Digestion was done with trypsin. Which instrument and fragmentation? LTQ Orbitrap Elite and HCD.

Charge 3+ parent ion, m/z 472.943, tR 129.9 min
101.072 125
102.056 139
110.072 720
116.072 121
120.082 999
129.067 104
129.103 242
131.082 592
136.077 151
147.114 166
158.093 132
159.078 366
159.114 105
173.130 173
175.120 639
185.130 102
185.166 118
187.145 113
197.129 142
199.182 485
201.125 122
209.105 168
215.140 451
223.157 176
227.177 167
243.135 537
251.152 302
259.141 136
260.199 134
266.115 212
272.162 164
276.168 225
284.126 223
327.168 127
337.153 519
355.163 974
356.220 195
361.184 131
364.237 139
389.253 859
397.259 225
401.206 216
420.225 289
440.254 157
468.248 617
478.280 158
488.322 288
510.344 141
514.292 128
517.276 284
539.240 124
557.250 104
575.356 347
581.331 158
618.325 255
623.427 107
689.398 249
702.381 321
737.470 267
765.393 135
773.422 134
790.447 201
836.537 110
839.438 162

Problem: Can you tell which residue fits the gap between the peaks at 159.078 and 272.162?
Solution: Peak-to-peak difference 113.084; matches leucine or isoleucine (L/I), residue mass 113.084.

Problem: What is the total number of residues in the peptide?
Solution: Its length is 13 residues.

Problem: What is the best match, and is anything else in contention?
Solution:
1) SALELLTNSVLTR	high

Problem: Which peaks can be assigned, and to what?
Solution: y1 = 175.12; y2 = 276.17; y3 = 389.25; y4 = 488.32; y5 = 575.36; y6 = 689.40; y7 = 790.45; b2 = 159.08; b3 = 272.16; b4 = 401.21; b5 = 514.29; y1-NH3 = 158.09; y2-NH3 = 259.14; y7-NH3 = 773.42; a2 = 131.08; internal LEL = 356.22; imm. E = 102.06